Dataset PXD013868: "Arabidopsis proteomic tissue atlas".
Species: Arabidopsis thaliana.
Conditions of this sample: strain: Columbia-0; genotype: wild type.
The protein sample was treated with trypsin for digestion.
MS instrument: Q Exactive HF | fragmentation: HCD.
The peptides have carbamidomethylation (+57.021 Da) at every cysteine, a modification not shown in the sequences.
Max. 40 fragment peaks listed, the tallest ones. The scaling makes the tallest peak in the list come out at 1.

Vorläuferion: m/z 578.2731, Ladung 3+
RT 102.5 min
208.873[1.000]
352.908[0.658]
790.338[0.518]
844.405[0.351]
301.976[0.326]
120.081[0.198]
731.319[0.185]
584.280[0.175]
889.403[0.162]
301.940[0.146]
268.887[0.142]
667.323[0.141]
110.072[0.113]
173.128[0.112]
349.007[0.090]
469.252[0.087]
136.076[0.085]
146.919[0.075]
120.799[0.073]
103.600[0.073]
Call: M(ox)RLDEEVLM(ox)DFFR - 90%
Modifications: oxidation on M1 and oxidation on M9; Chemical formula: C75H117N19O24S2; Calculated monoisotopic mass: 1731.7960 Da; Bond coverage: 5 of 12; Neutral mass: 1731.797 Da
Peak labels: {"y3": 469.252, "y4": 584.280, "y5": 731.319, "y6": 844.405, "b6": 790.338, "b7": 889.403, "imm(F)": 120.081}